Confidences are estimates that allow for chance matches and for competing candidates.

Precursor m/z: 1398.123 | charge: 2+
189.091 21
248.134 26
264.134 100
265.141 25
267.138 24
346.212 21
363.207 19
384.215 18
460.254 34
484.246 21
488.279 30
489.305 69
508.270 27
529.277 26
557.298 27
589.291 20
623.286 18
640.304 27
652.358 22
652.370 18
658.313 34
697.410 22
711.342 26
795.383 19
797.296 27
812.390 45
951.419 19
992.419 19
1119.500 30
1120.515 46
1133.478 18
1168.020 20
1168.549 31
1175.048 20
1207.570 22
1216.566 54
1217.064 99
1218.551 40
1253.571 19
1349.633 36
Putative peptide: VPSPPPPAEMSSGPVAES(+79.97)WC(+57.02)YTQIK (0.40); VPS(+79.97)PPPPAEMSSGPVAESWC(+57.02)YTQIK (0.15)
Fragment annotation (top candidate):
m/z 489.31: y4
m/z 1216.57: b13-18
m/z 812.39: y6
m/z 460.25: b5-18
m/z 557.30: b6-18
m/z 1207.57: y22-98^2+
m/z 363.21: b4-18
m/z 795.38: y6-17
m/z 623.29: internal PPPAEM
m/z 652.37: y5

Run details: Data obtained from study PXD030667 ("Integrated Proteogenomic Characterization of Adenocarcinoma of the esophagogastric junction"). Sample source (organism): Homo sapiens. The digest was prepared with trypsin. Measured on autoflex.